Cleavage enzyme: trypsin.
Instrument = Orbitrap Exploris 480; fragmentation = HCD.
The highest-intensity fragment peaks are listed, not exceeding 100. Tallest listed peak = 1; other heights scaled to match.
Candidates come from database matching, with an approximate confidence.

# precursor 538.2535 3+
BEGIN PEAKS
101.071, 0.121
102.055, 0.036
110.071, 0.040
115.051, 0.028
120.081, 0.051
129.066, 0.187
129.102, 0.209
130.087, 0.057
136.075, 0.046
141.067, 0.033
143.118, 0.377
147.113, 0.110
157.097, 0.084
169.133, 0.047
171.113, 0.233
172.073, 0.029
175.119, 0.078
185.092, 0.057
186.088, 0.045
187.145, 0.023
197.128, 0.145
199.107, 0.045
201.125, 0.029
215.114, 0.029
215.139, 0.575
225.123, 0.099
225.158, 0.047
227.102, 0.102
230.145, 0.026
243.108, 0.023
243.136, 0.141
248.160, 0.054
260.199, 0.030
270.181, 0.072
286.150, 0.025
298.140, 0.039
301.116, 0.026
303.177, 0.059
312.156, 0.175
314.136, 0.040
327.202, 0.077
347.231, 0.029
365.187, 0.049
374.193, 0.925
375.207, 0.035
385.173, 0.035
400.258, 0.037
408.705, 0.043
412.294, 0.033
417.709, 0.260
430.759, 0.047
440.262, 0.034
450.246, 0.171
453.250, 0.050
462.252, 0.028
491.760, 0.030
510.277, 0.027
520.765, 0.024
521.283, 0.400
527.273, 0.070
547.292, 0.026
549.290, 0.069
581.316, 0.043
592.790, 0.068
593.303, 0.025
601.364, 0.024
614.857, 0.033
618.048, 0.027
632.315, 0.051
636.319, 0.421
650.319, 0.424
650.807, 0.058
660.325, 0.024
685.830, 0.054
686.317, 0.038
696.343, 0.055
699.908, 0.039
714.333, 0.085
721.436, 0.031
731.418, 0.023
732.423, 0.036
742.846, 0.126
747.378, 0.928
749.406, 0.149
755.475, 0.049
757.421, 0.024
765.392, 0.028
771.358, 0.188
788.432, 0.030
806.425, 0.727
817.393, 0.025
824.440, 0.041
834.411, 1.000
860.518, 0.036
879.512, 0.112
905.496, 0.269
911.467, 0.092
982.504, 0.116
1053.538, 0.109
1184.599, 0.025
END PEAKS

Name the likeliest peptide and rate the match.
AGGGADMAASKDACFIK
Estimated probability: 99%

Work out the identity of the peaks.
147.11 y1, 260.20 y2, 510.28 y4, 581.32 y5, 696.34 y6, 824.44 y7, 911.47 y8, 982.50 y9, 491.76 y9^2, 1053.54 y10, 527.27 y10^2, 1184.60 y11, 592.79 y11^2, 650.32 y12^2, 685.83 y13^2, 714.33 y14^2, 742.85 y15^2, 771.36 y16^2, 129.07 b2, 186.09 b3, 243.11 b4, 129.10 y1-H2O, 130.09 y1-NH3, 806.43 y7-H2O, 101.07 a2, 215.11 a4, 172.07 internal-GGG, 301.12 internal-GGAD, 120.08 imm. F